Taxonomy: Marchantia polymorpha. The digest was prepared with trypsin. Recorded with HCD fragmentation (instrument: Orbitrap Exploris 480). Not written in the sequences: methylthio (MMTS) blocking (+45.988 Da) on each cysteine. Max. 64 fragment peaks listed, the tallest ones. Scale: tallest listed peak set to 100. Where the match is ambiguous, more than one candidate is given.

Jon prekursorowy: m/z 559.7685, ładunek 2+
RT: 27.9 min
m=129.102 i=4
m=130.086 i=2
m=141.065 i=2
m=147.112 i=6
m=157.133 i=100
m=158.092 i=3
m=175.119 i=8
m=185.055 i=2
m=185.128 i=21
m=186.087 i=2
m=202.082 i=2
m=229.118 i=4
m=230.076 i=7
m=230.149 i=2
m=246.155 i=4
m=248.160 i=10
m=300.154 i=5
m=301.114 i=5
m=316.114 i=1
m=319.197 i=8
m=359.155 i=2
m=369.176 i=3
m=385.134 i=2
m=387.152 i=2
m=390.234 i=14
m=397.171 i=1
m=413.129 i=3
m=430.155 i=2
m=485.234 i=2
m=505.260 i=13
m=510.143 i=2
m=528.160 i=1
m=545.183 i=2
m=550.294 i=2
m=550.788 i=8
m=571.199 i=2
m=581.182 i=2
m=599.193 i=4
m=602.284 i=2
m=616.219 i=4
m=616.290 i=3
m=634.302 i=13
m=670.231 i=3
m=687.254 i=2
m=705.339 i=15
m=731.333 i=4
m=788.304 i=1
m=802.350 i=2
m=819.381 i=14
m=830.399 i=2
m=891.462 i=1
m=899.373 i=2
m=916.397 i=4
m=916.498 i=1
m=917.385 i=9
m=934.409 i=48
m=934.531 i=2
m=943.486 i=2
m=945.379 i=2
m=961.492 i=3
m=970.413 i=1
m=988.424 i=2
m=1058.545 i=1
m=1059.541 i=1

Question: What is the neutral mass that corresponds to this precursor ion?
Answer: 1117.522 Da, where the mass equals 2 times (m/z − 1.00728).

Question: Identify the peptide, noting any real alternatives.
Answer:
* AIDNAEDAATK - very strong, 99%

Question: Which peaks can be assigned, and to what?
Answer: 129.10 -> y1-H2O | 130.09 -> y1-NH3 | 147.11 -> y1 | 157.13 -> a2 | 158.09 -> int. NA-CO | 185.13 -> b2 | 186.09 -> int. NA | 202.08 -> int. DN-CO | 229.12 -> int. ID | 230.08 -> int. DN | 230.15 -> y2-H2O | 248.16 -> y2 | 300.15 -> b3 | 301.11 -> int. DNA | 316.11 -> int. AED | 319.20 -> y3 | 359.16 -> int. DAAT | 387.15 -> int. AEDA | 390.23 -> y4 | 397.17 -> b4-NH3 | 430.16 -> int. DNAE | 485.23 -> b5 | 505.26 -> y5 | 616.29 -> y6-H2O | 634.30 -> y6 | 705.34 -> y7 | 802.35 -> y8-NH3 | 819.38 -> y8 | 916.40 -> y9-H2O | 917.39 -> y9-NH3 | 934.41 -> y9

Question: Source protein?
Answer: protein-serine/threonine phosphatase (Mp_4g00910, A0AAF6B506), residues 248 to 258 (shared; other genes: 1).

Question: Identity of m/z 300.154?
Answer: The identity of the m/z 300.154 peak is b3: the first 3 residues (AID), charge 1+.

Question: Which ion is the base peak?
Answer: m/z 157.133 represents a2, namely the first 2 residues (AI), charge 1+, minus CO.